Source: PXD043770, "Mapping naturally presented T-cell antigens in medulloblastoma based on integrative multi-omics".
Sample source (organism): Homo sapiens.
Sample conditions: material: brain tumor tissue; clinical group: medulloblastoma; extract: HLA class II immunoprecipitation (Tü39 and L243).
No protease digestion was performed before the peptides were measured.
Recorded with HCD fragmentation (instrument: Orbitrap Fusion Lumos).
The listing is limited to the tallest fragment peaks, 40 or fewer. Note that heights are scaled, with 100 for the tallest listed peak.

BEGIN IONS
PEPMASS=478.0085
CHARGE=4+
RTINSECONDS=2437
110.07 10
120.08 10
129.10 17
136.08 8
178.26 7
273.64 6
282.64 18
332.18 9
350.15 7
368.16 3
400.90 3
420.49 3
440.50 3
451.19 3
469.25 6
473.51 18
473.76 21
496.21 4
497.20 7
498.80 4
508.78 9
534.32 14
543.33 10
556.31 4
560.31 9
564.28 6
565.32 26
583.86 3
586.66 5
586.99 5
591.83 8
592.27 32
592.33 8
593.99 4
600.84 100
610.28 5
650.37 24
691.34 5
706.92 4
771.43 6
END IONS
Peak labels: 508.78 (y8 2+) | 565.32 (y9 2+) | 600.84 (y10 2+) | 400.90 (y10 3+) | 650.37 (y11 2+) | 706.92 (y12 2+) | 771.43 (y13 2+) | 560.31 (y14 3+) | 420.49 (y14 4+) | 593.99 (y15 3+) | 368.16 (b3) | 497.20 (b4) | 610.28 (b5) | 556.31 (y9-H2O 2+) | 591.83 (y10-H2O 2+) | 592.33 (y10-NH3 2+) | 350.15 (b3-H2O) | 592.27 (b5-H2O) | 691.34 (b6-H2O) | 473.51 (parent-H2O 4+) | 473.76 (parent-NH3 4+) | 110.07 (Imm-H)
Best match: ETHEIVALKRVRLDDD - confident
PTMs: none
Theoretical neutral mass: 1908.0065 Da
Share of listed intensity explained: 70%
Cleavages seen: 8 of 15
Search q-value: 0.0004